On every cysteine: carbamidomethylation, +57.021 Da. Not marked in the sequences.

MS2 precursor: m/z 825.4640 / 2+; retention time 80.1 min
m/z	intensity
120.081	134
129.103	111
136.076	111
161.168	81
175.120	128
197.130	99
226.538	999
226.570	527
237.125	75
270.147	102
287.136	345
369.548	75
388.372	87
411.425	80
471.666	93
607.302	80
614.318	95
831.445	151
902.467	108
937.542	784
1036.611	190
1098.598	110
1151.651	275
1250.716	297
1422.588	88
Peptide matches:
* TGQIVDVPVGPELLGR	90%
Formula: C73H124N20O23
Monoisotopic mass: 1648.9148 Da
Share of listed intensity explained: 42%
Precursor neutral mass: 1648.913 Da
Labelled peaks:
175.120 → y1
937.542 → y9
1036.611 → y10
1151.651 → y11
1250.716 → y12
287.136 → b3
614.318 → b6
197.130 → int(VP)

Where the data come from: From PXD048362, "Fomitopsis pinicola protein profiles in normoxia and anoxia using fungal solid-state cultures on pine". Biological source: Fomitopsis pinicola. The peptides result from digestion with trypsin. Mass spectrometer used: Orbitrap Exploris 480.